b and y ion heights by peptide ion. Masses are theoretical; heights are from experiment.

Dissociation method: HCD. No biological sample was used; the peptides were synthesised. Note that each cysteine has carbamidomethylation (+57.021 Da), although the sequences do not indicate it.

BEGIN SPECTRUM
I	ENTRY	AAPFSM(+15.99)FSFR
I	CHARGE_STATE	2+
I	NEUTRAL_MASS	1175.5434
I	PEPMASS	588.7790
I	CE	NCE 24
mz,intensity (%),annotation
143.081,2,b2
517.742,100,y8++
553.260,3,y9++
703.323,1,y5
790.355,5,y6
937.424,3,y7
1034.476,6,y8
END SPECTRUM

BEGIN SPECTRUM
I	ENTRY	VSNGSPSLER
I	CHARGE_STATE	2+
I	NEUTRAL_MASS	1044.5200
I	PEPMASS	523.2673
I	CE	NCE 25
mz,intensity (%),annotation
175.119,7,y1
187.108,32,b2
301.169,5,y5++
304.162,3,y2
358.172,6,b4
430.217,15,y8++
445.204,8,b5
473.733,20,y9++
504.278,3,y4
601.330,100,y5
688.362,21,y6
745.384,41,y7
859.427,54,y8
946.459,31,y9
END SPECTRUM

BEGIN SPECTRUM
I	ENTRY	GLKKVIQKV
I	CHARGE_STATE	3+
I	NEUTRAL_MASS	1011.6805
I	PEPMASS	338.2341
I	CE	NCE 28
mz,intensity (%),annotation
118.086,34,y1
171.113,31,b2
244.166,11,y4++
246.181,92,y2
263.689,17,b5++
299.208,14,b3
320.231,8,b6++
357.747,18,y6++
374.240,41,y3
384.261,10,b7++
421.795,100,y7++
427.303,34,b4
448.308,16,b8++
478.337,7,y8++
487.324,64,y4
526.371,50,b5
586.392,36,y5
639.455,17,b6
714.487,30,y6
767.514,17,b7
END SPECTRUM

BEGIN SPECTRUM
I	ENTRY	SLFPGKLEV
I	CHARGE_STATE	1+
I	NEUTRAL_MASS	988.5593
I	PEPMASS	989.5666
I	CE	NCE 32
mz,intensity (%),annotation
201.123,11,b2
348.192,6,b3
445.245,2,b4
488.308,14,y4
502.266,2,b5
545.329,4,y5
630.361,4,b6
642.382,100,y6
743.445,28,b7
789.451,22,y7
872.488,15,b8
END SPECTRUM

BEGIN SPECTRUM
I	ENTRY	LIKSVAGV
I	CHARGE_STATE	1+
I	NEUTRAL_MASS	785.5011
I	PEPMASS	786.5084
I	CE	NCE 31
mz,intensity (%),annotation
175.108,3,y2
227.175,26,b2
246.145,16,y3
345.213,5,y4
355.270,33,b3
432.245,7,y5
442.302,87,b4
541.371,48,b5
560.340,100,y6
612.408,67,b6
669.429,16,b7
673.424,9,y7
END SPECTRUM